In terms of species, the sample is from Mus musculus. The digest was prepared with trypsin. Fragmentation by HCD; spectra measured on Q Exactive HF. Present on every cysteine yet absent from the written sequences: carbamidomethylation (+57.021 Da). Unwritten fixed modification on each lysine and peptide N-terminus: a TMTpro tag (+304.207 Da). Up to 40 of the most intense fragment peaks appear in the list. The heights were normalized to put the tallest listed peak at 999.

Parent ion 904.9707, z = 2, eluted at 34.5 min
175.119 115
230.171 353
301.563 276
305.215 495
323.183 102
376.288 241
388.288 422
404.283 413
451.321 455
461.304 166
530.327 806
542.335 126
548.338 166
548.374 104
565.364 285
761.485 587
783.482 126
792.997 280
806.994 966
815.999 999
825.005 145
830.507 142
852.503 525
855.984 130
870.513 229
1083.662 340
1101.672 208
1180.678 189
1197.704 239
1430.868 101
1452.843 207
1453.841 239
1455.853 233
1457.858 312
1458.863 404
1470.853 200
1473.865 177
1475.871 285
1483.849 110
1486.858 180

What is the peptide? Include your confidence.
VGS(ph)PRS(ph)PVNK (firm)

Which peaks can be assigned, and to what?
- 530.327: b3-H3PO4
- 761.485: y4
- 305.215: intact tag
- 451.321: y1
- 404.283: b1
- 1083.662: y7-H3PO4
- 565.364: y2
- 376.288: a1
- 461.304: b2
- 548.338: y2-NH3
- 830.507: y5-H3PO4
- 855.984: precursor-H3PO4²⁺
- 542.335: y7-H3PO4²⁺
- 783.482: b5-H3PO4

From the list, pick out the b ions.
b1 and b2.

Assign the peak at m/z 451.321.
The ion observed at m/z 451.321 is y1. It represents the last residue (K), charge 1+.

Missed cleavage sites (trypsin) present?
1 left uncut: after R5.

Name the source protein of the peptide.
Astrotactin-1 (Astn1, Q61137), residues 374 to 383.